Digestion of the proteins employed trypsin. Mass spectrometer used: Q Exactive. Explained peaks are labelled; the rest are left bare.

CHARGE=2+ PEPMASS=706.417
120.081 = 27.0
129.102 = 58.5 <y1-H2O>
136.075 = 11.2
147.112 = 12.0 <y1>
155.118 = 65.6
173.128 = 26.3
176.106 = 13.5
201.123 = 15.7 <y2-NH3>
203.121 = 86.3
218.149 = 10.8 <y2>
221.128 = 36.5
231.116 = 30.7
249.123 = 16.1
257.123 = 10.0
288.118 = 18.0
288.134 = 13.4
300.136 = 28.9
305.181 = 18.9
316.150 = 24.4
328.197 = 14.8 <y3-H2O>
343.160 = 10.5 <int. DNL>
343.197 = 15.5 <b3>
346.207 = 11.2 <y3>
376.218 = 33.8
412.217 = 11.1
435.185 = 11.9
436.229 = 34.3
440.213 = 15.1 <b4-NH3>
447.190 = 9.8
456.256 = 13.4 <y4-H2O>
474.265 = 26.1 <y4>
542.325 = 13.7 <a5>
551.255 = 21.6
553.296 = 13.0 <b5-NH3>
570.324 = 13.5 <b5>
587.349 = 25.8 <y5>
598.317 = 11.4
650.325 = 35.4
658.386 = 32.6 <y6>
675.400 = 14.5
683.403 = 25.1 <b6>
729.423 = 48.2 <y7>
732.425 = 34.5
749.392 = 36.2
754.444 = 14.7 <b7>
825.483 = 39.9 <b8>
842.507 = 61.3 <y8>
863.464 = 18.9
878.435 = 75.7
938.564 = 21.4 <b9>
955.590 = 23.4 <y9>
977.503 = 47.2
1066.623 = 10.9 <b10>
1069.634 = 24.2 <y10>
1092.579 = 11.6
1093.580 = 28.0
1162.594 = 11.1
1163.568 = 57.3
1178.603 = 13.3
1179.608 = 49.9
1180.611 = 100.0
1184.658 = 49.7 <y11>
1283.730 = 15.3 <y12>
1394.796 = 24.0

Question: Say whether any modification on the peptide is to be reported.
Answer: No, none.

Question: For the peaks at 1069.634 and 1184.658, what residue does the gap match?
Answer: With a residue mass of 115.027, aspartate (D) matches the gap of 115.024.

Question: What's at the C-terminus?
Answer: Lysine, symbol K.

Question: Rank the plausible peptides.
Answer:
* KVDNLLAAIQQAK, 99%
Likely interfering peptide: VMSLDMGTVVAGTK, 2+, precursor 704.86. Ions: 231.116: b2, 305.181: y3, 376.218: y4, 675.400: y7, 732.425: y8, 863.464: y9, 1178.603: y12